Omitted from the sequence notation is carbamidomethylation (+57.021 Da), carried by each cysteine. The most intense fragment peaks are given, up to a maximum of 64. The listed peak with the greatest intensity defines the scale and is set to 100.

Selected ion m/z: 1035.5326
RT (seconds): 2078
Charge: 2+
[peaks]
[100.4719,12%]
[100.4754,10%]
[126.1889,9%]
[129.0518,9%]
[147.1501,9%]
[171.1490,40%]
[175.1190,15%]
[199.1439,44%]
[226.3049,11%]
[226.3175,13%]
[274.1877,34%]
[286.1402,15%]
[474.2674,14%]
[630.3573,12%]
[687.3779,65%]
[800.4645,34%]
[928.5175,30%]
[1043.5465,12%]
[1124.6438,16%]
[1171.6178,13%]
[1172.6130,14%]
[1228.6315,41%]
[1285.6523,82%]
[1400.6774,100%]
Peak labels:
175.1190: y1
274.1877: y2
474.2674: y4
630.3573: y6
687.3779: y7
800.4645: y8
928.5175: y9
1043.5465: y10
1171.6178: y12
1228.6315: y13
1285.6523: y14
1400.6774: y15
199.1439: b2
171.1490: a2
286.1402: int(LGD)
1172.6130: y12 isotope
Peptide call: VVLGDSVDGGGADQLGGVAEVR
Posterior probability: 0.90
Mods: none | Calculated monoisotopic mass: 2069.0389 Da | Precursor error: +5.7 ppm | Matched intensity: 86% | Cleavages seen: 13 of 21 | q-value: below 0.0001 | Source protein: Guided entry of tail-anchored proteins factor CAMLG (Camlg, P49070) | Position in protein: 83-104 | Precursor neutral mass: 2069.051 Da

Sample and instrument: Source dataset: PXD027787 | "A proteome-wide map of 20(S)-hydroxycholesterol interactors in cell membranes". Species sampled: Mus musculus. Sample details: strain: NIH3T3; material: cell lysate; extract: biotinylated 20(S)-hydroxycholesterol probe pulldown. For digestion, trypsin was used. Fragmentation used: HCD.